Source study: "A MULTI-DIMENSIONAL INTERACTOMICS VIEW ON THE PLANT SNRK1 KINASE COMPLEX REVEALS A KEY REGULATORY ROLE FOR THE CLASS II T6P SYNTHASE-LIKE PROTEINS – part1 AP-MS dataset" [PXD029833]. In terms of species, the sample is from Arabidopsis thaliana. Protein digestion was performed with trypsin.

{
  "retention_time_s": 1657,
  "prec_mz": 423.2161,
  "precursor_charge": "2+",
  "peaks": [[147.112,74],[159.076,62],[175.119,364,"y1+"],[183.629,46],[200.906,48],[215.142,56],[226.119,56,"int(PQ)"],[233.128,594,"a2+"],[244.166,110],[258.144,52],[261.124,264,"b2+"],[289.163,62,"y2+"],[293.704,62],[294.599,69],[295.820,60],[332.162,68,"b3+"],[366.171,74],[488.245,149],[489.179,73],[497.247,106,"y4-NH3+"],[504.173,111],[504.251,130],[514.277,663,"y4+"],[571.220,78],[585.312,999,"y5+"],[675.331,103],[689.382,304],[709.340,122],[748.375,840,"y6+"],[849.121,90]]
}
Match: PYAPQNR
Confidence in the match: 0.99
Other possibilities: none
Chemical formula: C37H56N12O11
Monoisotopic mass: 844.4192 Da
Error: -1.8 ppm
Intensity explained: 68%
Bond coverage: 5 of 6
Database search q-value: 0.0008
Observed mass: 844.418 Da
Order not fixed by the main ion series: P4-Q5